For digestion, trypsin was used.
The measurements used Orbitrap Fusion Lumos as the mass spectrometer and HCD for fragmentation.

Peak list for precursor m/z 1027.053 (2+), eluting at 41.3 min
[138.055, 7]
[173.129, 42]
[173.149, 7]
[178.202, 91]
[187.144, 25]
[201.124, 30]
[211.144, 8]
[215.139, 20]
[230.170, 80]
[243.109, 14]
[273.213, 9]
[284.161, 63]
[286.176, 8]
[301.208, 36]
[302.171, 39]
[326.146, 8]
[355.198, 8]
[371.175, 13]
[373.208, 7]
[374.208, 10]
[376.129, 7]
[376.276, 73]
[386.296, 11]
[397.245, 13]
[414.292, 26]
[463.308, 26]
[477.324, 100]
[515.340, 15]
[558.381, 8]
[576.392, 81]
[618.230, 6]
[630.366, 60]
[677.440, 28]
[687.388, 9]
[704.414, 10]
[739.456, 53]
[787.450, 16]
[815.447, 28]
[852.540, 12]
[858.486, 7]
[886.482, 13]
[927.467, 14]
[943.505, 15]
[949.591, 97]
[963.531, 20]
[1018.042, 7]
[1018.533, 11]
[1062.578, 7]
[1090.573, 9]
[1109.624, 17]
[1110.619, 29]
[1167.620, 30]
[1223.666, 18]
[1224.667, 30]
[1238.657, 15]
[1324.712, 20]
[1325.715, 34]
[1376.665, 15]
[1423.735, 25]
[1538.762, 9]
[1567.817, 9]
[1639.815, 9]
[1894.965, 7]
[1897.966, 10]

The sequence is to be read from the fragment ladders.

The precursor ion at m/z 1027.053 carries charge 2+, so its neutral mass is 2052.091 Da.

y series read C-terminus first; origin at water plus a proton (19.018):
y1 376.276: +357.258 = K(+229.16)
y2 463.308: +87.032 = S
y3 576.392: +113.084 = L/I
y4 677.440: +101.048 = T
y(n) 963.531: +286.091 = residues left unassigned
y(n) 1167.620: +204.089 = tentatively F + G, order unknown
y(n) 1238.657: +71.037 = A
y(n) 1423.735: +185.078 = tentatively A + N, or G + Q, order unknown
y(n) 1538.762: +115.027 = D
y(n) 1639.815: +101.053 = T
Interval from the last y ion to the full peptide (MH+): 413.28 = tentatively A + L/I, after taking off the terminal +229.16, order unknown

b series, N-terminal end first, starting from the mass of a proton (1.007):
b1 301.208: +300.201 = A with the terminal +229.16
b2 414.292: +113.084 = L/I
b3 515.340: +101.048 = T
b4 630.366: +115.026 = D
b5 687.388: +57.022 = G
b6 815.447: +128.059 = Q
b7 886.482: +71.035 = A
b8 943.505: +57.023 = G
b9 1090.573: +147.068 = F
b(n) 1376.665: +286.092 = residues left unassigned

That gives (+229.16)-ALTDGQAGF<286.092>TLSK(+229.16); these steps do not settle the rest. I and L are not distinguished.

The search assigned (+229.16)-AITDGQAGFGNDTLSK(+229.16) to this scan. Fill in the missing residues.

GND accounts for the 286.092 gap (calc. 286.091).
Calculated mass 2052.089 Da; observed 2052.091 Da.

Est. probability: 99%
Marked peaks:
- tag ion, 230.170
- a1, 273.213
- int. TLS-H2O, 284.161
- b1, 301.208
- int. TLS, 302.171
- y1, 376.276
- a2, 386.296
- b2, 414.292
- y2, 463.308
- b3, 515.340
- y3-H2O, 558.381
- y3, 576.392
- b4, 630.366
- y4, 677.440
- b5, 687.388
- a6, 787.450
- b6, 815.447
- a7, 858.486
- b7, 886.482
- b8, 943.505
- y7, 963.531
- prec-H2O++, 1018.042
- prec-NH3++, 1018.533
- a9, 1062.578
- b9, 1090.573
- y9, 1167.620
- y10, 1238.657
- b12, 1376.665
- y12, 1423.735
- y13, 1538.762
- y14, 1639.815